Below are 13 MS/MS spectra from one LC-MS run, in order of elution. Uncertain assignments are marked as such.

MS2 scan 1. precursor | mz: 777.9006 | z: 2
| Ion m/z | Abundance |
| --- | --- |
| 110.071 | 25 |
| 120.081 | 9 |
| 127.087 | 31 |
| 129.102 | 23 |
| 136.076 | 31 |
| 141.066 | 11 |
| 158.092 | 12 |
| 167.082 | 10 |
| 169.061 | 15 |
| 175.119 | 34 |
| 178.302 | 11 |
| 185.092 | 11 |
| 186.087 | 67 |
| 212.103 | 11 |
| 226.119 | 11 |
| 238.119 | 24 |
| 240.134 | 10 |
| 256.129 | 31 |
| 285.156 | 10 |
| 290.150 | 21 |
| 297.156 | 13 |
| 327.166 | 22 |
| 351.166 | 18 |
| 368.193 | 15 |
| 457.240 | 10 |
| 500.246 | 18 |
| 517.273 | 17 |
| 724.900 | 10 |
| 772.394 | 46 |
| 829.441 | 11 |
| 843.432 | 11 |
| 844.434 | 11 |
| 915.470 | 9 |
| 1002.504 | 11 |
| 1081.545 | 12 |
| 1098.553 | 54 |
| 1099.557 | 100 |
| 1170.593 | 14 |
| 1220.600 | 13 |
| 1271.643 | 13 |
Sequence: ANVTAPSAAPSAPASSR
Confidence: 0.90
Source protein: Calponin-homology (CH) domain-containing protein (O3P69_019218, A0AAW0SWZ8)
Labelled peaks: 175.119 -> y1; 517.273 -> y5; 772.394 -> y8; 843.432 -> y9; 1098.553 -> y12; 186.087 -> b2; 285.156 -> b3; 457.240 -> b5; 500.246 -> y5-NH3; 169.061 -> b2-NH3; 368.193 -> b4-H2O; 158.092 -> a2; 238.119 -> internal APS-H2O; 240.134 -> internal AAP; 256.129 -> internal APS; 327.166 -> internal APSA; 844.434 -> y9 isotope

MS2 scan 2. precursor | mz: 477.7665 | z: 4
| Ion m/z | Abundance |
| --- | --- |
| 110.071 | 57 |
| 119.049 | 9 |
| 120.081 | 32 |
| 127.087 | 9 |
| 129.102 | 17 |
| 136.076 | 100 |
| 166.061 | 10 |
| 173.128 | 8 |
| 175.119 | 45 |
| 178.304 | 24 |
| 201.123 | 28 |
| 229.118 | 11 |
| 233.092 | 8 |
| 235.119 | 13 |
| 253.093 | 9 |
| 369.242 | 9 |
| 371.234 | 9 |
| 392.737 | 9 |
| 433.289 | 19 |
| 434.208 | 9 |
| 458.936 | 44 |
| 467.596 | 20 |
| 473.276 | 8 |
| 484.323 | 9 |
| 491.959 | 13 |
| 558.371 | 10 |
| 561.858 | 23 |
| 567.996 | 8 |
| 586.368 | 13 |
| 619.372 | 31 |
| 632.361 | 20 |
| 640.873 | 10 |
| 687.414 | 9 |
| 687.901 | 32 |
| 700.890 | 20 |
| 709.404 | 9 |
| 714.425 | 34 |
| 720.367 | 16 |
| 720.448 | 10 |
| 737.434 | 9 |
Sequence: no reliable match

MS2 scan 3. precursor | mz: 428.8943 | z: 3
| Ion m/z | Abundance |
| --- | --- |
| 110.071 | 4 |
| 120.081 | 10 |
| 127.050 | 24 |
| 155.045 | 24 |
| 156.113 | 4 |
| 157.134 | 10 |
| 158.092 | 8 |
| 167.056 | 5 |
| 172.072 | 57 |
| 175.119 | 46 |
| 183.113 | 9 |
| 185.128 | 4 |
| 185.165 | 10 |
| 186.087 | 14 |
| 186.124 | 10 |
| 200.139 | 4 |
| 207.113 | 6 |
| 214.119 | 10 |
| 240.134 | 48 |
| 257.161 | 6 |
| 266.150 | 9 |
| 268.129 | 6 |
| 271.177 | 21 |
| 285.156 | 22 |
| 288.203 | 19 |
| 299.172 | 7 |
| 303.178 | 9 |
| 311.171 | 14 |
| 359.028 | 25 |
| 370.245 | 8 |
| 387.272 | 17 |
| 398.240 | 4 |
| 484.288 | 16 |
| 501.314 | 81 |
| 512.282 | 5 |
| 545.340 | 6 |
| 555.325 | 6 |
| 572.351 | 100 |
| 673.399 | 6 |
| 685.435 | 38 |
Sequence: not identified

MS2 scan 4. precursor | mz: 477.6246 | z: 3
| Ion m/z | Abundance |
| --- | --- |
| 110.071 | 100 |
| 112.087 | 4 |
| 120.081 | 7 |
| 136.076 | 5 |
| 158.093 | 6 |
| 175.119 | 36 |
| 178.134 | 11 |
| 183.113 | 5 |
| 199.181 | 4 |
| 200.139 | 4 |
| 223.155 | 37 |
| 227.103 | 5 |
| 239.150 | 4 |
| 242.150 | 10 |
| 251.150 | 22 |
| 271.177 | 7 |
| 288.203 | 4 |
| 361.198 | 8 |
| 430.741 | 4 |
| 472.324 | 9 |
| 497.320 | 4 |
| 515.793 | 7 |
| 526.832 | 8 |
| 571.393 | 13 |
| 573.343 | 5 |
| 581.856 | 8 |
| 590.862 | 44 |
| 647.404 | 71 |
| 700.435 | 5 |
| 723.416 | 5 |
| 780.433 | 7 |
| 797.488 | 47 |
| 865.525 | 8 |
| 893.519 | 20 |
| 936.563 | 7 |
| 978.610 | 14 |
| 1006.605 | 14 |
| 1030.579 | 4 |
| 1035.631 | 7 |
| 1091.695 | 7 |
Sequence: HLQVRPEVALIR
Confidence: 0.99
Source protein: Uncharacterized protein (O3P69_007592, A0AAW0V0L1)
Labelled peaks: 175.119 -> y1; 288.203 -> y2; 472.324 -> y4; 571.393 -> y5; 700.435 -> y6; 797.488 -> y7; 526.832 -> y9++; 590.862 -> y10++; 647.404 -> y11++; 251.150 -> b2; 430.741 -> b7++; 1030.579 -> b9; 515.793 -> b9++; 158.093 -> y1-NH3; 271.177 -> y2-NH3; 936.563 -> y8-NH3; 1035.631 -> y9-NH3; 581.856 -> y10-H2O++; 361.198 -> b3-H2O; 223.155 -> a2; 227.103 -> internal PE; 242.150 -> internal LQ; 497.320 -> internal LQVR; 110.071 -> H immonium; 112.087 -> R-NH3 immonium

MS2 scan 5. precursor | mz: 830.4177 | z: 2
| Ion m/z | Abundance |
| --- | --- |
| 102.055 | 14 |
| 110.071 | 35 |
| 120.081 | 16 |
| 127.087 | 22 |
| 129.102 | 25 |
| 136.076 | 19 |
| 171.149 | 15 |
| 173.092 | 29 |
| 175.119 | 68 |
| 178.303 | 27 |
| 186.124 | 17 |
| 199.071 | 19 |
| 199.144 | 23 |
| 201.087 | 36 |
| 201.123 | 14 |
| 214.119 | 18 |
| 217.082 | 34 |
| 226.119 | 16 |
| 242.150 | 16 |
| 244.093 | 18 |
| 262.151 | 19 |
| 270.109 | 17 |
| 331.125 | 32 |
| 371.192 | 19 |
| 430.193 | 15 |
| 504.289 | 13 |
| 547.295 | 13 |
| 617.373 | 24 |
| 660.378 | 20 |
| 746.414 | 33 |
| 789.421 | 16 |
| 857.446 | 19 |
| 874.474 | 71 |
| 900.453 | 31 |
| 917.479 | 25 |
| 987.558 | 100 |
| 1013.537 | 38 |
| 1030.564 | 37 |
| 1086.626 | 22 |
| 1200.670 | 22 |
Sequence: no peptide assigned

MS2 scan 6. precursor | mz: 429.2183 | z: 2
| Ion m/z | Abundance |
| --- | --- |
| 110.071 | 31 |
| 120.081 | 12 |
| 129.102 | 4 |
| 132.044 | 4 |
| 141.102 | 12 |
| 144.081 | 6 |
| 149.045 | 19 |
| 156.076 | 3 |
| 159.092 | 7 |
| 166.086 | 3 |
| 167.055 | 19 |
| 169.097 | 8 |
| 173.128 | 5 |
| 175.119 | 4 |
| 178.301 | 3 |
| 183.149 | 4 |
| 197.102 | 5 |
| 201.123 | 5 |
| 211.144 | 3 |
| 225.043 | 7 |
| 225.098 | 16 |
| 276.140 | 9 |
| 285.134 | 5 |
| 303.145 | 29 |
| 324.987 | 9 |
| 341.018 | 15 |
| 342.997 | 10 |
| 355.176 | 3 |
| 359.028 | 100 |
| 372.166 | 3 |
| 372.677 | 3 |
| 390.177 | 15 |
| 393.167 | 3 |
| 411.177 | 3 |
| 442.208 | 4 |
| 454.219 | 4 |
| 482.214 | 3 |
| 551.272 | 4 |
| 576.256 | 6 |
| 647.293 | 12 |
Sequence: LPAWSHF
Confidence: 0.99
Source protein: Alpha-N-acetylglucosaminidase (O3P69_002610, A0AAW0ULL0)
Labelled peaks: 166.086 -> y1; 303.145 -> y2; 390.177 -> y3; 576.256 -> y4; 647.293 -> y5; 372.677 -> y6++; 211.144 -> b2; 285.134 -> y2-H2O; 372.166 -> y3-H2O; 183.149 -> a2; 355.176 -> internal PAW; 393.167 -> internal WSH-H2O; 411.177 -> internal WSH; 442.208 -> internal PAWS; 482.214 -> internal AWSH; 110.071 -> H immonium; 120.081 -> F immonium; 159.092 -> W immonium

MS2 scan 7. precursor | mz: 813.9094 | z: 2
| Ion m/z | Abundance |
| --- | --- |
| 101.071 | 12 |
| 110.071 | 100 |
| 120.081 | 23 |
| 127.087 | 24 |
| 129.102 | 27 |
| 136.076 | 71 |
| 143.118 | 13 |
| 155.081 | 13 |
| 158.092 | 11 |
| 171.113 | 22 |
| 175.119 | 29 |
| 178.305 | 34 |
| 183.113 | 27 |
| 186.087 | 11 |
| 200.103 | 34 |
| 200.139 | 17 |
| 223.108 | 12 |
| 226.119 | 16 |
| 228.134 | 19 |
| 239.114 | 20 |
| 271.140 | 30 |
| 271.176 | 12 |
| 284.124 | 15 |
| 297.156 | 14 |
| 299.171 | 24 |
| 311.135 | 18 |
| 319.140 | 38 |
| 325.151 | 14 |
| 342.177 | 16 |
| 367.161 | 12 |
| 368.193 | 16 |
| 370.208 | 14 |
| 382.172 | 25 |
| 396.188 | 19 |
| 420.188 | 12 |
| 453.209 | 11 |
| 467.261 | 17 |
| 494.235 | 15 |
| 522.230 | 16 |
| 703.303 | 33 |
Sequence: LGAGNVAVIEPADTHY
Confidence: 0.70
Labelled peaks: 319.140 -> y2; 420.188 -> y3; 703.303 -> y6; 171.113 -> b2; 299.171 -> b4; 396.188 -> b5-NH3; 143.118 -> a2; 271.176 -> a4; 186.087 -> internal GAG; 271.140 -> internal GNV; 284.124 -> internal PAD; 342.177 -> internal AGNV; 522.230 -> internal PADTH; 110.071 -> H immonium; 136.076 -> Y immonium

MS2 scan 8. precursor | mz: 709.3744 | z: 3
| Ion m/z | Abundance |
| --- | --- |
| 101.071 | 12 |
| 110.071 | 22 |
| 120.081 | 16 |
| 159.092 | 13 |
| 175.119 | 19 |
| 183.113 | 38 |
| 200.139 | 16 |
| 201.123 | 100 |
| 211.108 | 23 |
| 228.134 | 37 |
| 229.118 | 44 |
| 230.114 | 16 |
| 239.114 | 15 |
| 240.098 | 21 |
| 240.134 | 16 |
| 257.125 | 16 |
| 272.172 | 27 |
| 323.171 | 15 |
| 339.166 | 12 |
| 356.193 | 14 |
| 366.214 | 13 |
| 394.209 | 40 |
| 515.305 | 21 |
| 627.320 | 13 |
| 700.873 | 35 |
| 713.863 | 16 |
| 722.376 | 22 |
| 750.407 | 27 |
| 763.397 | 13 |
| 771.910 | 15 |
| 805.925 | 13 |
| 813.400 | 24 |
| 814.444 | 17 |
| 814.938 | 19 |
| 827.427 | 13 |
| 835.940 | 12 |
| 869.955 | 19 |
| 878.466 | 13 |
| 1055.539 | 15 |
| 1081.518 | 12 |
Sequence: EVVQQVSAAVNK[Carbamyl]WESRPR
Confidence: 0.35
Labelled peaks: 175.119 -> y1; 272.172 -> y2; 515.305 -> y4; 722.376 -> y12++; 771.910 -> y13++; 835.940 -> y14++; 229.118 -> b2; 627.320 -> y5-NH3; 813.400 -> y6-NH3; 713.863 -> y12-NH3++; 763.397 -> y13-NH3++; 827.427 -> y14-NH3++; 211.108 -> b2-H2O; 201.123 -> a2; 200.139 -> internal VQ-CO; 228.134 -> internal VQ; 230.114 -> internal SAA; 257.125 -> internal QQ; 356.193 -> internal VQQ; 101.071 -> Q immonium; 159.092 -> W immonium

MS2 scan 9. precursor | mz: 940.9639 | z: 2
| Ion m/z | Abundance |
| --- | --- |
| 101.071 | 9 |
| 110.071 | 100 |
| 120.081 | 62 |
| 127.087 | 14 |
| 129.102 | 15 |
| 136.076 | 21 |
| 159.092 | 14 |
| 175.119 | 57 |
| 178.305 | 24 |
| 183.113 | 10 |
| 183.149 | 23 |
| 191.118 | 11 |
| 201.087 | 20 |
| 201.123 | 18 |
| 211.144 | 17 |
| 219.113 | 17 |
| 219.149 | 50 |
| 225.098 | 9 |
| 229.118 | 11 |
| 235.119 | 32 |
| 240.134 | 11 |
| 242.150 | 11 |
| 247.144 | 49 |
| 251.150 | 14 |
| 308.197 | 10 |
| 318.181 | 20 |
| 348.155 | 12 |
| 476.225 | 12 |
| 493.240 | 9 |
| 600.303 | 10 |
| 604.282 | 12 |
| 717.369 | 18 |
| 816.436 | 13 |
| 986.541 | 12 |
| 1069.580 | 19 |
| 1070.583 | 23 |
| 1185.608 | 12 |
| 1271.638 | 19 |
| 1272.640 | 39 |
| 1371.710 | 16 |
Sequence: VFAEVSDM[Oxidation]GLVLQWDR
Confidence: 0.99
Source protein: Hemocytin (O3P69_017069, A0AAW0TU39)
Labelled peaks: 175.119 -> y1; 476.225 -> y3; 604.282 -> y4; 717.369 -> y5; 816.436 -> y6; 986.541 -> y8; 247.144 -> b2; 318.181 -> b3; 1069.580 -> y9-CH4SO; 1271.638 -> y11-CH4SO; 219.149 -> a2; 348.155 -> internal FAE; 101.071 -> Q immonium; 120.081 -> F immonium; 159.092 -> W immonium; 1070.583 -> y9-CH4SO isotope

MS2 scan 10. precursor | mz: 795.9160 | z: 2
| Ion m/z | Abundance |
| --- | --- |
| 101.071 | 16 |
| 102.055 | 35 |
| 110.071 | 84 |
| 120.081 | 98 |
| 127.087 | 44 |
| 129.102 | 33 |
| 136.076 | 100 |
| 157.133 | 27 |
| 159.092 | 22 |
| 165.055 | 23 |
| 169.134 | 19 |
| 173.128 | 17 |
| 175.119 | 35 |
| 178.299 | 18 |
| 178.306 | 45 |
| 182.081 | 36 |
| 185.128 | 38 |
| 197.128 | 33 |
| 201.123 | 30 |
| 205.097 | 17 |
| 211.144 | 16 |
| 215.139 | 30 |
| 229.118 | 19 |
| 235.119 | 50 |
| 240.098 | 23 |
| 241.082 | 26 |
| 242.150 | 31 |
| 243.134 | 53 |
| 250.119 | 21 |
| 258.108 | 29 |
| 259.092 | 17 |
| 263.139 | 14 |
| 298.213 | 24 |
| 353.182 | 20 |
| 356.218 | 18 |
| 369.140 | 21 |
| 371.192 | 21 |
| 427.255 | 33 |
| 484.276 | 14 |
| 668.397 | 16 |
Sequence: ALLELQLEQEELY
Confidence: 0.75
Labelled peaks: 182.081 -> y1; 185.128 -> b2; 298.213 -> b3; 427.255 -> b4; 668.397 -> b6; 157.133 -> a2; 353.182 -> internal ELQ-H2O; 356.218 -> internal LLE; 371.192 -> internal ELQ; 484.276 -> internal LELQ; 101.071 -> Q immonium; 102.055 -> E immonium; 136.076 -> Y immonium

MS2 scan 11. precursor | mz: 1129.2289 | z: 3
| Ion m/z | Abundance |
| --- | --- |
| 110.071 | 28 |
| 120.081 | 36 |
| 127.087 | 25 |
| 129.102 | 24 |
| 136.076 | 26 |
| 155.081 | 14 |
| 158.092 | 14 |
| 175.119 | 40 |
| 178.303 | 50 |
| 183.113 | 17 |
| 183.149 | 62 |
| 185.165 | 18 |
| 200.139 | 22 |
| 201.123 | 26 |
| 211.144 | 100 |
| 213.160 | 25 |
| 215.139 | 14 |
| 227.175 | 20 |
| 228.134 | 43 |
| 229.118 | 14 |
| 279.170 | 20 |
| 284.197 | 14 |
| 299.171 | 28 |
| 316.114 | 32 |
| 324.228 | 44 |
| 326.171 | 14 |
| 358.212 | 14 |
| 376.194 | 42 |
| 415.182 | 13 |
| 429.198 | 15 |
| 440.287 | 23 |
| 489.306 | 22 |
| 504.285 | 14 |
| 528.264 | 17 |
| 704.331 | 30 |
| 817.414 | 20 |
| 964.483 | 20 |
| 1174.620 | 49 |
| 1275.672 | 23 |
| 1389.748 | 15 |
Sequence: LNDGPM[Oxidation]VN[Deamidated]GESPGSNLGLNLLTPLFIGGVDNSR isolated at M+1
Confidence: 0.55
Other candidates: LNDGPM[Oxidation]VNGESPGSNLGLN[Deamidated]LLTPLFIGGVDNSR isolated at M+1 (0.15); LNDGPM[Oxidation]VNGESPGSN[Deamidated]LGLNLLTPLFIGGVDNSR isolated at M+1 (0.15); LN[Deamidated]DGPM[Oxidation]VNGESPGSNLGLNLLTPLFIGGVDNSR isolated at M+1 (0.05)
Source protein: Basement membrane-specific heparan sulfate proteoglycan core protein (O3P69_003490, A0AAW0UMJ9)
Labelled peaks (first sequence): 175.119 -> y1; 376.194 -> y3; 704.331 -> y7; 817.414 -> y8; 964.483 -> y9; 1174.620 -> y11; 1275.672 -> y12; 228.134 -> b2; 158.092 -> y1-NH3; 200.139 -> a2; 284.197 -> internal LGL; 358.212 -> internal PLF; 120.081 -> F immonium

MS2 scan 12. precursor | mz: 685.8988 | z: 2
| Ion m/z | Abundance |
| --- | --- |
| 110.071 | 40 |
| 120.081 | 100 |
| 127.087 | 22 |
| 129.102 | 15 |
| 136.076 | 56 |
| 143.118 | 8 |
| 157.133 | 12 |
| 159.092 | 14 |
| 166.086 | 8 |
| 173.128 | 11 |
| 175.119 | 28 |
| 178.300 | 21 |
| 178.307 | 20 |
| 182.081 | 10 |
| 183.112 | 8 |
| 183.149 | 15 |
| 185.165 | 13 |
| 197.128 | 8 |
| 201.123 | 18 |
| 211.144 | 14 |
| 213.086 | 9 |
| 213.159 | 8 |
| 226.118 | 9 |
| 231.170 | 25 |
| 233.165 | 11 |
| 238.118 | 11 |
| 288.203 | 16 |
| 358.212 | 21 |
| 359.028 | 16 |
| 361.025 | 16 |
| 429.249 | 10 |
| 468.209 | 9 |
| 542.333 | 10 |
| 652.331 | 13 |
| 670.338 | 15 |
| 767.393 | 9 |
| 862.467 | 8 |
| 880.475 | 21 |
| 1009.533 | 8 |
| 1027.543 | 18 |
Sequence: ALGPTTEPLFIVL
Confidence: 0.90
Source protein: Papilin (O3P69_006372, A0AAW0U5C0)
Labelled peaks: 231.170 -> y2; 670.338 -> b7; 767.393 -> b8; 880.475 -> b9; 1027.543 -> b10; 213.159 -> y2-H2O; 652.331 -> b7-H2O; 862.467 -> b9-H2O; 1009.533 -> b10-H2O; 157.133 -> a2; 358.212 -> internal PLF; 120.081 -> F immonium

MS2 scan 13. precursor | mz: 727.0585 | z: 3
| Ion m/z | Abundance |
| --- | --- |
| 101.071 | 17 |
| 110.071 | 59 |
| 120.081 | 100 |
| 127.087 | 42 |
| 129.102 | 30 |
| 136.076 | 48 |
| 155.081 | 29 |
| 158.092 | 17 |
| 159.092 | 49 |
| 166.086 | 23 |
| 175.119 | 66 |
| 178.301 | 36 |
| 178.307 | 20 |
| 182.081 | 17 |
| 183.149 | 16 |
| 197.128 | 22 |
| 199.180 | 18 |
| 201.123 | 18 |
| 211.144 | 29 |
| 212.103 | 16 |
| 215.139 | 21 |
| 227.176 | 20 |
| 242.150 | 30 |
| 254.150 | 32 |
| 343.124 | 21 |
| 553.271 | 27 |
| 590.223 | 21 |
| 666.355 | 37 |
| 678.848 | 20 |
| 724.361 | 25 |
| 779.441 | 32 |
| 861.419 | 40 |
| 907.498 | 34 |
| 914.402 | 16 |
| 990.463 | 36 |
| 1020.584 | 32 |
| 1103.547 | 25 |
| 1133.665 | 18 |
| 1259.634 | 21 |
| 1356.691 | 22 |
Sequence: M[Oxidation]AEQNLQTIILQLISQYR isolated at M+1
Confidence: 0.90
Labelled peaks: 175.119 -> y1; 553.271 -> y4; 666.355 -> y5; 779.441 -> y6; 907.498 -> y7; 1020.584 -> y8; 1133.665 -> y9; 590.223 -> b5; 158.092 -> y1-NH3; 155.081 -> b2-CH4SO; 914.402 -> b8-H2O; 101.071 -> Q immonium; 136.076 -> Y immonium

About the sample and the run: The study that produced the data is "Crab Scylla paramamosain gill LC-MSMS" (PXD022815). Taxon: Scylla paramamosain. Protein digestion was performed with trypsin. Instrument: Orbitrap Fusion Lumos, HCD.